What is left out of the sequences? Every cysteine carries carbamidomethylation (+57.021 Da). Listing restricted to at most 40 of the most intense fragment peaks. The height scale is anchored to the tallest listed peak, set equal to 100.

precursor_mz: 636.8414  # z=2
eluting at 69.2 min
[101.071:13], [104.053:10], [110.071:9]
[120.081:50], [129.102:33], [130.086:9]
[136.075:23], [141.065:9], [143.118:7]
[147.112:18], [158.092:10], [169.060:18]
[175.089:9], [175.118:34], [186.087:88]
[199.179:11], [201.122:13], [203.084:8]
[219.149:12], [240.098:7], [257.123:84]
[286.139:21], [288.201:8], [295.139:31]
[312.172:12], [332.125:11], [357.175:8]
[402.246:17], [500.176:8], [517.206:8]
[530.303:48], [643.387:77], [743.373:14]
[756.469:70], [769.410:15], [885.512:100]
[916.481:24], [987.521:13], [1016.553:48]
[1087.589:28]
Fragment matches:
175.118 y1+
288.201 y2+
402.246 y3+
530.303 y4+
643.387 y5+
756.469 y6+
885.512 y7+
1016.553 y8+
1087.589 y9+
186.087 b2+
257.123 b3+
517.206 b5+
743.373 b7+
169.060 b2-NH3+
240.098 b3-NH3+
500.176 b5-NH3+
158.092 a2+
175.089 internal-AM-CO
203.084 internal-AM
332.125 internal-AME
101.071 imm(Q)
104.053 imm(M)
Proposed peptides:
* ANAMEIIQNIR (confidence 0.99)
PTMs: none
Formula: C53H93N17O17S
Calculated monoisotopic mass: 1271.6656 Da
Precursor error: +2.1 ppm
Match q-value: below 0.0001
Protein: Membrane metallo-endopeptidase-like 1 (A0A7M7H6E2)
Residues: 435-445
Taxon: Nasonia vitripennis
Measured neutral mass: 1271.668 Da

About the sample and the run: Taxon: Nasonia vitripennis. The peptides result from digestion with trypsin. The spectra were recorded on Q Exactive HF.